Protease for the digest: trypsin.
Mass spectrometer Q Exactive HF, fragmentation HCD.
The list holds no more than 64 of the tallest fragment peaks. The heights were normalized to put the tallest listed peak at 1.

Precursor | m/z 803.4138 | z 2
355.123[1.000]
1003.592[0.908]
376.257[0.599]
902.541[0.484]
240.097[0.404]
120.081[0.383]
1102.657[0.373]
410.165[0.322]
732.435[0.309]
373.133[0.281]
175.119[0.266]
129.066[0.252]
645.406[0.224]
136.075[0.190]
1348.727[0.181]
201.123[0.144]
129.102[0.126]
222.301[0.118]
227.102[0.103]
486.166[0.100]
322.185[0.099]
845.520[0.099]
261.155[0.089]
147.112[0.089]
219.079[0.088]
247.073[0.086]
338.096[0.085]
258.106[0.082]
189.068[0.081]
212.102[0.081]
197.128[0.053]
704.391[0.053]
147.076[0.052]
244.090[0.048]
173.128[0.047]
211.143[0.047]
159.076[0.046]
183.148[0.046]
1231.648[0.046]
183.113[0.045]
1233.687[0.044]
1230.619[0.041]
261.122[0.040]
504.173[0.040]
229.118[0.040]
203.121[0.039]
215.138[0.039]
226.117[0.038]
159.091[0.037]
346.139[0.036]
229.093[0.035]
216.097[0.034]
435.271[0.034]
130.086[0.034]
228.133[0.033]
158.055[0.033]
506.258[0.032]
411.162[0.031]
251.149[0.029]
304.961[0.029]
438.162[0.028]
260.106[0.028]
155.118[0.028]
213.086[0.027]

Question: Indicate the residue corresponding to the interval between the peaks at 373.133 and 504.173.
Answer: That is a gap of 131.040, so it matches methionine (M) (residue mass 131.040).

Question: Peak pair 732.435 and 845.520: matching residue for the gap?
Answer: Subtraction gives 113.085, which matches the residue mass of leucine or isoleucine (L/I) (113.084).

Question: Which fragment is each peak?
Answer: y1+ +R = 175.119, y2+ +F = 322.185, y3+ +L = 435.271, y5+ +PL = 645.406, y6+ +S = 732.435, y7+ +L = 845.520, y8+ +G = 902.541, y9+ +T = 1003.592, y10+ +V = 1102.657, y11+ +M = 1233.687, y12+ +D = 1348.727, b2+ +EQ = 258.106, b3+ +D = 373.133, b4+ +M = 504.173, b2-H2O+ = 240.097, b3-H2O+ = 355.123, b4-H2O+ = 486.166, int TG = 159.076, int VT-CO = 173.128, int VT-H2O = 183.113, int PL-CO = 183.148, int VT = 201.123, int PL = 211.143, int QD-CO = 216.097, int DM-CO = 219.079, int QD = 244.090, int DM = 247.073, int DMV = 346.139, Imm-F = 120.081

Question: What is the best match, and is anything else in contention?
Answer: EQDMVTGLSPLLFR
Conf.: 99%

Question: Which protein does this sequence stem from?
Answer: non-specific serine/threonine protein kinase (Mast2, B1AST7), residues 59 to 72.

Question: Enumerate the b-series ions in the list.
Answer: b2, b3 and b4.

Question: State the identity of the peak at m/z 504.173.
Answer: The peak at m/z 504.173 is assigned to b4+, which represents the first 4 residues (EQDM), charge 1+.

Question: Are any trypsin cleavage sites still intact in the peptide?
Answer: There are none.